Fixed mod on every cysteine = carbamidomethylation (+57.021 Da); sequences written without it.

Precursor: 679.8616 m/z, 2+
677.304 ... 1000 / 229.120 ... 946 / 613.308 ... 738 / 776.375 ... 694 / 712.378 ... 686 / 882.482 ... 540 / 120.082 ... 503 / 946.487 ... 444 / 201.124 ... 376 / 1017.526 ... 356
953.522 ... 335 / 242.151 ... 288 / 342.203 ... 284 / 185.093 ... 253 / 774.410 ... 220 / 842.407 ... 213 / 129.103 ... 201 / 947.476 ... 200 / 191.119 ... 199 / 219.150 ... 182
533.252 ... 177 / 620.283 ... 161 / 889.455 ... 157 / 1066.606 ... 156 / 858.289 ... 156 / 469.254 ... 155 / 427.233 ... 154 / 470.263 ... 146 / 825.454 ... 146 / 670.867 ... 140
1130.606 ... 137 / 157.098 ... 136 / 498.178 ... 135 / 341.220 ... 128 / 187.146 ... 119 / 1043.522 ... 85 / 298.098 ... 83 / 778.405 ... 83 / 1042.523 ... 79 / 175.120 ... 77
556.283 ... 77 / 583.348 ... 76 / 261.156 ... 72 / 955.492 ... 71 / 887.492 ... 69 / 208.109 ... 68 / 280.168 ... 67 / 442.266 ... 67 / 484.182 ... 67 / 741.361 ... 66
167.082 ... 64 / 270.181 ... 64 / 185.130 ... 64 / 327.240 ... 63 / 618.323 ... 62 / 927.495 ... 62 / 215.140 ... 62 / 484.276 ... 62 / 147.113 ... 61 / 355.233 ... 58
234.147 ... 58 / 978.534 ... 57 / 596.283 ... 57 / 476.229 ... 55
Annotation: 175.120 = y1 | 476.229 = y4 | 533.252 = y5 | 620.283 = y6 | 677.304 = y7 | 776.375 = y8 | 889.455 = y9 | 946.487 = y10 | 1017.526 = y11 | 1130.606 = y12 | 229.120 = b2 | 342.203 = b3 | 470.263 = b5 | 583.348 = b6 | 469.254 = y5-CH4SO | 556.283 = y6-CH4SO | 613.308 = y7-CH4SO | 712.378 = y8-CH4SO | 882.482 = y10-CH4SO | 953.522 = y11-CH4SO | 1066.606 = y12-CH4SO | 201.124 = a2 | 442.266 = a5 | 242.151 = internal-LAG | 270.181 = internal-GLV | 341.220 = internal-AGLV | 355.233 = internal-LAGL
Best candidate: VELAGLVGSGPM(ox)GR, probability 0.99
Modified residues: oxidation on M12; Calculated monoisotopic mass: 1357.7024 Da; Error: +4.6 ppm; Explained intensity: 65%; Bond coverage: 10 of 13; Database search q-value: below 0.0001; Observed mass: 1357.709 Da; Order not fixed by the main ion series: V1-E2, P11-G13

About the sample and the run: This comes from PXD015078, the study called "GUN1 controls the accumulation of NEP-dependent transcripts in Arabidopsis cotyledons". This one is from Arabidopsis thaliana. The digesting enzyme was trypsin. The experiment used Q Exactive as its mass spectrometer.